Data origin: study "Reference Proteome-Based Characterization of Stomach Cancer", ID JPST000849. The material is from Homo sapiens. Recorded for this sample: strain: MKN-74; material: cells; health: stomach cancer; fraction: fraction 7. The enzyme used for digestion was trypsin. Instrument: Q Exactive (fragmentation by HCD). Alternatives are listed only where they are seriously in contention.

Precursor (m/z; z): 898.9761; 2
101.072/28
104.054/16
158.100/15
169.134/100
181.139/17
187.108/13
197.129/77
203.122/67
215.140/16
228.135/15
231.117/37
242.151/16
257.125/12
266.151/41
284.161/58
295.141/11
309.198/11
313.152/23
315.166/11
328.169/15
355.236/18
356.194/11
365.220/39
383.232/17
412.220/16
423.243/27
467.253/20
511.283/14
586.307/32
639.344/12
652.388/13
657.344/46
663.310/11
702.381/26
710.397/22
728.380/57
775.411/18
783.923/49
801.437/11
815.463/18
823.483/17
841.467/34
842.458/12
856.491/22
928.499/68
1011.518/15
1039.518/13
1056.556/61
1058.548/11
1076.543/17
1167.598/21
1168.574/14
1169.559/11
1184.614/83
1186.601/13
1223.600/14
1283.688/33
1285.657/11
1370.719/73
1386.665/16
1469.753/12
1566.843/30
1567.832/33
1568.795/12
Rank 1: MVPVSVQQSLAAYNQR[Label:13C(6)]
Match confidence: 99%
Other possibilities: none
PTMs: a heavy SILAC label on R16
Molecular formula: C71[13C]6H127N23O24S
Calculated monoisotopic mass: 1795.9346 Da
Mass error: +1.7 ppm
Matched intensity: 69%
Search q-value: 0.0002
From protein: Programmed cell death 6-interacting protein (PDCD6IP, Q8WUM4)
Residues: 358-373
Order taken from the database: M1-V2
Identified fragments:
101.072/28 "immonium Q"
104.054/16 "immonium M"
158.100/15 "none"
169.134/100 "VP-CO internal"
181.139/17 "y1"
187.108/13 "VS internal"
197.129/77 "VP internal"
203.122/67 "a2"
215.140/16 "none"
228.135/15 "VQ internal"
231.117/37 "b2"
242.151/16 "none"
257.125/12 "QQ internal"
266.151/41 "PVS-H2O internal"
284.161/58 "PVS internal"
295.141/11 "none"
309.198/11 "y2"
313.152/23 "none"
315.166/11 "SVQ internal"
328.169/15 "b3"
355.236/18 "none"
356.194/11 "VQQ internal"
365.220/39 "none"
383.232/17 "VPVS internal"
412.220/16 "none"
423.243/27 "y3"
467.253/20 "none"
511.283/14 "none"
586.307/32 "y4"
639.344/12 "PVSVQQ internal"
652.388/13 "none"
657.344/46 "y5"
663.310/11 "none"
702.381/26 "none"
710.397/22 "none"
728.380/57 "y6"
775.411/18 "y14-NH3^2"
783.923/49 "y14^2"
801.437/11 "none"
815.463/18 "none"
823.483/17 "none"
841.467/34 "y7"
842.458/12 "none"
856.491/22 "none"
928.499/68 "y8"
1011.518/15 "none"
1039.518/13 "none"
1056.556/61 "y9"
1058.548/11 "none"
1076.543/17 "none"
1167.598/21 "y10-NH3"
1168.574/14 "none"
1169.559/11 "none"
1184.614/83 "y10"
1186.601/13 "none"
1223.600/14 "none"
1283.688/33 "y11"
1285.657/11 "none"
1370.719/73 "y12"
1386.665/16 "none"
1469.753/12 "none"
1566.843/30 "y14"
1567.832/33 "none"
1568.795/12 "none"